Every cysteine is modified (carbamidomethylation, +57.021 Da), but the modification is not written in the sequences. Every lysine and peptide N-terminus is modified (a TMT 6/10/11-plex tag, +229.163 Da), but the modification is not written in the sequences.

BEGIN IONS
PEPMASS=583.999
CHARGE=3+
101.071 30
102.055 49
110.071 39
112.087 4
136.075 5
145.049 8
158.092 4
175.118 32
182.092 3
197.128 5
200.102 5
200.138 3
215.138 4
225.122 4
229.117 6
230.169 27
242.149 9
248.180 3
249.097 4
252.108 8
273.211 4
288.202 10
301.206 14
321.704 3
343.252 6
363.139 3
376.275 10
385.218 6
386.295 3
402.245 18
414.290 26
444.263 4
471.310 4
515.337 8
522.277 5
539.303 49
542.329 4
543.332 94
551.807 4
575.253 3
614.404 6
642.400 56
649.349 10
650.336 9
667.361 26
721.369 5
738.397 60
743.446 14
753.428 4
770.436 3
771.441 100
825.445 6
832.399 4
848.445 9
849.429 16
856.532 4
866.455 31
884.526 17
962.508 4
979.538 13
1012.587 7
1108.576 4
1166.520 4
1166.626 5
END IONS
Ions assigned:
175.118 → y1
288.202 → y2
402.245 → y3
539.303 → y4
667.361 → y5
738.397 → y6
866.455 → y7
979.538 → y8
1108.576 → y9
301.206 → b1
414.290 → b2
543.332 → b3
642.400 → b4
771.441 → b5
884.526 → b6
1012.587 → b7
158.092 → y1-NH3
385.218 → y3-NH3
522.277 → y4-NH3
650.336 → y5-NH3
721.369 → y6-NH3
849.429 → y7-NH3
962.508 → y8-NH3
753.428 → b5-H2O
273.211 → a1
386.295 → a2
515.337 → a3
614.404 → a4
743.446 → a5
856.532 → a6
200.102 → internal QA
229.117 → internal EV
242.149 → internal LQ
252.108 → internal HN
101.071 → immonium Q
102.055 → immonium E
110.071 → immonium H
112.087 → immonium R-NH3
230.169 → tag ion
Plausible peptides:
- ALEVELQAQHNLR - almost certain
Modifications: only the fixed ones; Chemical formula: C73[13C]4H129N22[15N]O23; Theoretical neutral mass: 1748.9736 Da; Bonds covered: 12 of 12; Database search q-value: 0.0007; Observed mass: 1748.975 Da; Termini: one end was not made by the enzyme

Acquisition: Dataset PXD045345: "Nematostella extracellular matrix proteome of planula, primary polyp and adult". The origin of the sample is Nematostella vectensis. The sample: material: decellularized mesoglea (extracellular matrix). The protease used was trypsin. The mass spectrometer used for acquisition was Q Exactive.